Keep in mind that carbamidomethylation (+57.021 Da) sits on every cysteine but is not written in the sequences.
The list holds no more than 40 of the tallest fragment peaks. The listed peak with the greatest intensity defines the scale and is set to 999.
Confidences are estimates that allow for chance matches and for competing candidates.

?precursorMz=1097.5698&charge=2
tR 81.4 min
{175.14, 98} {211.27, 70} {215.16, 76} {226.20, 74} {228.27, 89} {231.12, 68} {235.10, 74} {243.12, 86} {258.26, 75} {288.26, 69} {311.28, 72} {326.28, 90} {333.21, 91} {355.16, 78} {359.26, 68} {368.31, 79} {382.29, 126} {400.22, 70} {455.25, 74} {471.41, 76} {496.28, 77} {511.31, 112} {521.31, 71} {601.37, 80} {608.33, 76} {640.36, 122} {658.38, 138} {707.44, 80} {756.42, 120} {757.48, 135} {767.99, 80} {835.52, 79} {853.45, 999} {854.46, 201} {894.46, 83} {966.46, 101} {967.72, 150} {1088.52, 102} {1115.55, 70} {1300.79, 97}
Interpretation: [+42.0106]-SLTEQGVTQEIIPPYYSVK (0.85); anything else (0.15)
Modifications: acetylation on the N-terminus; Elemental formula: C100H156N22O33; Matched intensity: 65%; Bonds covered: 10 of 18; Stretches of unproven order: S1-L2, T3-Q5, T8-E10, P14-Y15, S17-K19
Fragment assignments:
mz,ion
853.45,y7
854.46,y7 iso1
967.72,y17-H2O(2+)
658.38,b6
757.48,b7
640.36,b6-H2O
756.42,y6
1088.52,parent-H2O(2+)
966.46,y8
333.21,y3
326.28,b3-H2O
228.27,y2-H2O
243.12,b2
601.37,b5
835.52,y7-H2O
496.28,y4
215.16,a2
226.20,b2-NH3
455.25,b4-H2O
1115.55,b10

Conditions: The sample was prepared from Salmonella phage SPN3US. The sample: material: cells; medium: M9CA medium with glucose. Protease used: trypsin. Acquisition instrument: Orbitrap Fusion Lumos. Low-resolution MS/MS; allow 0.5 m/z on fragment masses.